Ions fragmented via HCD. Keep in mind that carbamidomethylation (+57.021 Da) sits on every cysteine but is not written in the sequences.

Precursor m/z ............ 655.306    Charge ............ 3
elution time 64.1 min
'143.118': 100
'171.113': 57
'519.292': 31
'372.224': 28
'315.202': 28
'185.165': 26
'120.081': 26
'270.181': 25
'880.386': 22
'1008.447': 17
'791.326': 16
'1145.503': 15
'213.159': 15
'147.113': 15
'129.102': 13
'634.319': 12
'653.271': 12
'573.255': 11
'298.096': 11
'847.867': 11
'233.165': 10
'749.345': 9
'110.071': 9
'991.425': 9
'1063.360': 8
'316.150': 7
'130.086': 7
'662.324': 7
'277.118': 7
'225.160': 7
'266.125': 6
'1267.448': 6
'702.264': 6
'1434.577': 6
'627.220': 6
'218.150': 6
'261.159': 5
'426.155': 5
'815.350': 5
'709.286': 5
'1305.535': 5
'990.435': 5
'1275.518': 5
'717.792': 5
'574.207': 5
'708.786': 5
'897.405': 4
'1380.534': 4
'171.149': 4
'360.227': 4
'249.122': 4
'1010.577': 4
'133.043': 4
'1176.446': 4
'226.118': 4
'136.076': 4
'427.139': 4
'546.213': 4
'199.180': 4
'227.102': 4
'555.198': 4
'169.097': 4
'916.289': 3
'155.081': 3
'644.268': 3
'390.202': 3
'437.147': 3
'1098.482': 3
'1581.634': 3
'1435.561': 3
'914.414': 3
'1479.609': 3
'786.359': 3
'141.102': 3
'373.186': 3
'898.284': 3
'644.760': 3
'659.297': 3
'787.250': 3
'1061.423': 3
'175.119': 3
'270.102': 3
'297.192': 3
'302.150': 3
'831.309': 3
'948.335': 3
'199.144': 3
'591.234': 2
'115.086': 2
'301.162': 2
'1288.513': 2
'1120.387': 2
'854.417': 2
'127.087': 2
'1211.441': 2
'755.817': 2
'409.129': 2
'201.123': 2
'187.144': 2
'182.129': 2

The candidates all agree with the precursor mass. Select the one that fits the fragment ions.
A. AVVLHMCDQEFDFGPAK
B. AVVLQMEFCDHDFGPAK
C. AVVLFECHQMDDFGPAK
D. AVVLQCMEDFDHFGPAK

Choose C, AVVLFECHQMDDFGPAK. The b and y ion matches total 12 for A, 12 for B, 21 for C and 11 for D.

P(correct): 99%
Ions assigned: 147.113 y1+ | 218.150 y2+ | 315.202 y3+ | 372.224 y4+ | 519.292 y5+ | 634.319 y6+ | 749.345 y7+ | 880.386 y8+ | 1008.447 y9+ | 1145.503 y10+ | 573.255 y10++ | 1305.535 y11+ | 653.271 y11++ | 1434.577 y12+ | 717.792 y12++ | 1581.634 y13+ | 791.326 y13++ | 847.867 y14++ | 897.405 y15++ | 171.113 b2+ | 270.181 b3+ | 129.102 y1-H2O+ | 130.086 y1-NH3+ | 201.123 y2-NH3+ | 297.192 y3-H2O+ | 990.435 y9-H2O+ | 991.425 y9-NH3+ | 1288.513 y11-NH3+ | 644.268 y11-H2O++ | 644.760 y11-NH3++ | 708.786 y12-H2O++ | 709.286 y12-NH3++ | 143.118 a2+ | 127.087 internal GP-CO | 141.102 internal PA-CO | 155.081 internal GP | 169.097 internal PA | 171.149 internal VV-CO | 185.165 internal VL-CO | 199.144 internal VV | 213.159 internal VL | 226.118 internal GPA | 233.165 internal LF-CO | 249.122 internal FE-CO | 261.159 internal LF | 266.125 internal HQ | 270.102 internal CH-CO | 277.118 internal FE | 298.096 internal CH | 302.150 internal FGP | 360.227 internal VLF | 373.186 internal FGPA | 390.202 internal LFE | 409.129 internal ECH-H2O | 426.155 internal CHQ | 427.139 internal ECH | 437.147 internal FEC | 555.198 internal ECHQ | 574.207 internal FECH | 110.071 immonium H | 120.081 immonium F | 133.043 immonium C(cam)